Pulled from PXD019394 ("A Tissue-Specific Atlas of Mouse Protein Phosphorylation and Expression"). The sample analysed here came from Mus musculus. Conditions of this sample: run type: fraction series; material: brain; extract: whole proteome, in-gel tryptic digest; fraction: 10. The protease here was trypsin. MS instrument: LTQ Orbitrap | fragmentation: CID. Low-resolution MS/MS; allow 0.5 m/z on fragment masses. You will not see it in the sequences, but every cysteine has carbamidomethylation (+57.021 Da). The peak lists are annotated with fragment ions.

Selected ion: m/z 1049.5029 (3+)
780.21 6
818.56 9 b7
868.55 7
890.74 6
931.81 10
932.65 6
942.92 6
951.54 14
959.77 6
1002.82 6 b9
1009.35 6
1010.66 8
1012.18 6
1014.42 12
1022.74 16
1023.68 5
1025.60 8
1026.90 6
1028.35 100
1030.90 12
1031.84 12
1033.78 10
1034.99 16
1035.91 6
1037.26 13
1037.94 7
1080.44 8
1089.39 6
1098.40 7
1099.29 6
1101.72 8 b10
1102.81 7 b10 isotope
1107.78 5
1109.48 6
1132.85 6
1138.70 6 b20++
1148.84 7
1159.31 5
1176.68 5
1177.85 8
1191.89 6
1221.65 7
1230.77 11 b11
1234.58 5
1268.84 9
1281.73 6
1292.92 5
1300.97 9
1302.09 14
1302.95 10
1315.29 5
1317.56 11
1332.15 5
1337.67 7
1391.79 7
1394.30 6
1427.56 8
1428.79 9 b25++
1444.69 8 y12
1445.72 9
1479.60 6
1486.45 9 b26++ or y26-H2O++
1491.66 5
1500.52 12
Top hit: RLEAGYQIAVETEQIGQEM(ox)LENLSHDR as its M+1 isotope
Probability correct: 20%
Other possibilities: RLEAGYQIAVETEQIGQEM(ox)LEN(deam)LSHDR (10%)
Precursor neutral mass: 3145.487 Da (M+1 peak)